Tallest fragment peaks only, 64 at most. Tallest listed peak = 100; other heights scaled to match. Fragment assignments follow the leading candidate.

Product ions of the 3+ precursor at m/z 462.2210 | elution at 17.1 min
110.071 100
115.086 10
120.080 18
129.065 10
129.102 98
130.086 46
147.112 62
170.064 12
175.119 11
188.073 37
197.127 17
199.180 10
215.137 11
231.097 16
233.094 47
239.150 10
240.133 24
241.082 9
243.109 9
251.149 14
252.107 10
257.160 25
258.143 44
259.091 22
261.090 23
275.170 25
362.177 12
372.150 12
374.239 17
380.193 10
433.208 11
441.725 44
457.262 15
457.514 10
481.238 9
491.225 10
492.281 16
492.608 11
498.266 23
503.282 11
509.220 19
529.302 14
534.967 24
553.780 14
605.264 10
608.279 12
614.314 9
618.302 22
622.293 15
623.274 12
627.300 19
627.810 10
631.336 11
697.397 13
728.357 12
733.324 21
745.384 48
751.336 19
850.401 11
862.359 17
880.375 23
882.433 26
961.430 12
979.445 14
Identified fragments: 147.11 -> y1 +K, 275.17 -> y2 +Q, 374.24 -> y3 +V, 503.28 -> y4 +E, 631.34 -> y5 +Q, 745.38 -> y6 +N, 882.43 -> y7 +H, 441.73 -> y7++, 498.27 -> y8++ +L, 627.30 -> y10++ +EE, 261.09 -> b2 +ME, 129.10 -> y1-H2O, 130.09 -> y1-NH3, 257.16 -> y2-H2O, 258.14 -> y2-NH3, 614.31 -> y5-NH3, 728.36 -> y6-NH3, 433.21 -> y7-NH3++, 553.78 -> y9-H2O++, 618.30 -> y10-H2O++, 233.09 -> a2, 231.10 -> int EE-CO, 241.08 -> int EE-H2O, 243.11 -> int NQ, 251.15 -> int LH, 252.11 -> int HN, 259.09 -> int EE, 372.15 -> int NQE, 380.19 -> int ELH, 110.07 -> immonium H
Top candidate: MEELHNQEVQK [firm, 99%]
Theoretical neutral mass: 1383.6453 Da; Precursor mass error: -3.0 ppm; Share of listed intensity explained: 63%; Backbone bonds with an ion: 10 of 10; Protein match: Non-POU domain-containing octamer-binding protein (NONO, Q15233); Position in protein: 326-336; Precursor neutral mass: 1383.641 Da; Residues whose order the peaks leave open: none

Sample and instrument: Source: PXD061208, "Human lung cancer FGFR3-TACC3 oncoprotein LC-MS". The analysed material came from Homo sapiens. Sample details: strain: A549; material: cell lysate immunoprecipitate; genotype: FGFR3 overexpression; extract: anti-FLAG immunoprecipitation. Proteolysis: trypsin. Fragment spectra were generated by HCD and measured on Orbitrap Exploris 480.